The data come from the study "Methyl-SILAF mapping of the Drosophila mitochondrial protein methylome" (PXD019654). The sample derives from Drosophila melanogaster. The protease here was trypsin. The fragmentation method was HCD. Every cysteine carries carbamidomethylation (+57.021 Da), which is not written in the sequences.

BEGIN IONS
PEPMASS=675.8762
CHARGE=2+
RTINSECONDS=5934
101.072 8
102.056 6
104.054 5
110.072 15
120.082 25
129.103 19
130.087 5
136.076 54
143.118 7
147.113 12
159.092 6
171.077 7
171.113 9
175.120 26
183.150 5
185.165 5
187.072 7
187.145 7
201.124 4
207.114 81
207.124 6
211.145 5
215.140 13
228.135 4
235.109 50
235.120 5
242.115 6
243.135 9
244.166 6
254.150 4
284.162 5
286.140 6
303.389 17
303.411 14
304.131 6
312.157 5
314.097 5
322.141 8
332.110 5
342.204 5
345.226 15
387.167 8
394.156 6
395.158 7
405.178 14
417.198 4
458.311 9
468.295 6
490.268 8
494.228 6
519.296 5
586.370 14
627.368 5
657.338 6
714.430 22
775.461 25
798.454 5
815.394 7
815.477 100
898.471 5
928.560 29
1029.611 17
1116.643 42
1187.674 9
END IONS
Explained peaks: 175.120 [y1 +R], 345.226 [y3 +GI], 458.311 [y4 +L], 586.370 [y5 +Q], 714.430 [y6 +Q], 815.477 [y7 +T], 928.560 [y8 +I], 1029.611 [y9 +T], 1116.643 [y10 +S], 1187.674 [y11 +A], 235.109 [b2 +YA], 322.141 [b3 +S], 798.454 [y7-NH3], 304.131 [b3-H2O], 405.178 [b4-H2O], 207.114 [a2], 143.118 [internal LG-CO], 171.113 [internal LG], 187.145 [internal TI-CO], 215.140 [internal TI], 101.072 [imm Q], 136.076 [imm Y]
Proposed sequence: YASTITQQLGIR [0.99]
Formula: C59H99N17O19 | Precursor error: +5.6 ppm | Share of listed intensity explained: 63% | Cleavages seen: 10 of 11 | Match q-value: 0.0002 | Protein's organism: Drosophila melanogaster | Order not shown by the fragments: G10-I11